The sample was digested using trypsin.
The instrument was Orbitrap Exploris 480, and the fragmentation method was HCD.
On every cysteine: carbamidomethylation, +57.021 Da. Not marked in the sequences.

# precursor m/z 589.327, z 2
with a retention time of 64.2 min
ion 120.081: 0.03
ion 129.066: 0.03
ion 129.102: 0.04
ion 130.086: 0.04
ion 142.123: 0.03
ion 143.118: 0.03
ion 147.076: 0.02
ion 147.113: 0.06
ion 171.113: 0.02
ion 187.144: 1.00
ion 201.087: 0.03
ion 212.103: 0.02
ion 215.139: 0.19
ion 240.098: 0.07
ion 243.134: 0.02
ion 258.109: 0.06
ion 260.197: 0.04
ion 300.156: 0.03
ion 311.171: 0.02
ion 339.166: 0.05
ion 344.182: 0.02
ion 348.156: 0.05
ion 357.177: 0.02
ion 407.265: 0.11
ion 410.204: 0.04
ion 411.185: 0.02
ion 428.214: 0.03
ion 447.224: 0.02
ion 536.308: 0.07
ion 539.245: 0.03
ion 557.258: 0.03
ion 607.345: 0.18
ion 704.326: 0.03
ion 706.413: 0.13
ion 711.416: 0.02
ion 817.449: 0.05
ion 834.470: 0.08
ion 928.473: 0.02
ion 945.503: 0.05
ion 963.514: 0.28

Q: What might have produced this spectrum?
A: TIEQVAEFLK, probability 99%

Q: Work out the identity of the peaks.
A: a2 (187.144) | y8 (963.514) | b2 (215.139) | y5 (607.345) | y6 (706.413) | y3 (407.265) | y7 (834.470) | y4 (536.308) | internal EQ-H2O (240.098) | internal EQ (258.109) | y1 (147.113) | internal EQV-H2O (339.166) | internal AEF (348.156) | y7-NH3 (817.449) | y8-H2O (945.503) | y2 (260.197) | y1-NH3 (130.086) | y1-H2O (129.102) | F immonium (120.081) | internal VAE (300.156) | internal AE (201.087) | internal VA-CO (143.118) | internal EQVA (428.214) | b3 (344.182) | internal EQV (357.177) | internal VAEF (447.224) | internal VA (171.113) | internal IE (243.134)

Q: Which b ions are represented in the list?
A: b2 and b3.